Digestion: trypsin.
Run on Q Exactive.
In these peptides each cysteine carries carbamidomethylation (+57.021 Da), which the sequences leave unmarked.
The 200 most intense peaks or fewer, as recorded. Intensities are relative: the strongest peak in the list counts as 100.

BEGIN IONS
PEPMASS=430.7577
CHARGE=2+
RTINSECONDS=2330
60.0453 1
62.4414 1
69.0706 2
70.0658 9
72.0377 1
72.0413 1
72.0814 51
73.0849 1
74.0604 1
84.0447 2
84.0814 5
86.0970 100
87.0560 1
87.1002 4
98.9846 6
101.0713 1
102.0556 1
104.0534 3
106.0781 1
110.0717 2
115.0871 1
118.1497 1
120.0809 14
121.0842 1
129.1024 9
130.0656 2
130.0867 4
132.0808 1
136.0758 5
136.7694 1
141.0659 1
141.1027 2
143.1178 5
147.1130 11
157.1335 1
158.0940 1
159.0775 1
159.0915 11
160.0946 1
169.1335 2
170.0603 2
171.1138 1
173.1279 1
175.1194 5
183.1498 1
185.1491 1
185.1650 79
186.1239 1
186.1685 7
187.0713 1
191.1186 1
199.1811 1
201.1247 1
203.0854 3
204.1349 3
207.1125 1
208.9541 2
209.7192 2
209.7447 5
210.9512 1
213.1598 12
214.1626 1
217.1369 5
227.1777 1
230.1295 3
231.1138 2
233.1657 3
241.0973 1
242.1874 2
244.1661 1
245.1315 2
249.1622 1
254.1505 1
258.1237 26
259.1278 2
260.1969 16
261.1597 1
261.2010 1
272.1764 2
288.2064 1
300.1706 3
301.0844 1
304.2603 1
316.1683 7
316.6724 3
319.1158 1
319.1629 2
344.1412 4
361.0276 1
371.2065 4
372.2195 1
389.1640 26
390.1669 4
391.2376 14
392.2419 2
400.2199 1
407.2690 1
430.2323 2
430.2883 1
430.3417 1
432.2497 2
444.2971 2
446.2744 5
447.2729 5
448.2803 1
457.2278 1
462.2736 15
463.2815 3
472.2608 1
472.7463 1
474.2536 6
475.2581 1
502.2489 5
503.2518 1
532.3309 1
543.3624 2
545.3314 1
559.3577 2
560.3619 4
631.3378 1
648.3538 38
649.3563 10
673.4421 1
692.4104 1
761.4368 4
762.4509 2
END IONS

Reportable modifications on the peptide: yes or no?
No, there is none to report.

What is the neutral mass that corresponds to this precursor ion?
The calculation (m/z − 1.00728) × 2 returns 859.501 Da.

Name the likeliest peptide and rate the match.
VIWAMIK [high]

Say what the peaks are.
mz,ion
72.08,immonium V
73.08,immonium V isotope
84.08,immonium K-NH3
86.10,immonium L/I
87.10,immonium L/I isotope
104.05,immonium M
129.10,y1-H2O+
130.09,y1-NH3+
147.11,y1+
159.09,immonium W
160.09,immonium W isotope
185.17,a2+
186.17,a2+ isotope
203.09,int AM
213.16,b2+
214.16,b2+ isotope
217.14,int MI-CO
230.13,int WA-CO
242.19,y2-H2O+
245.13,int MI
258.12,int WA
259.13,int WA isotope
260.20,y2+
261.20,y2+ isotope
272.18,int IW-CO
300.17,int IW
316.17,y5-NH3++
316.67,y5-NH3++ isotope
371.21,int IWA
389.16,int WAM
390.17,int WAM isotope
391.24,y3+
392.24,y3+ isotope
462.27,y4+
463.28,y4+ isotope
502.25,int IWAM
503.25,int IWAM isotope
648.35,y5+
649.36,y5+ isotope
761.44,y6+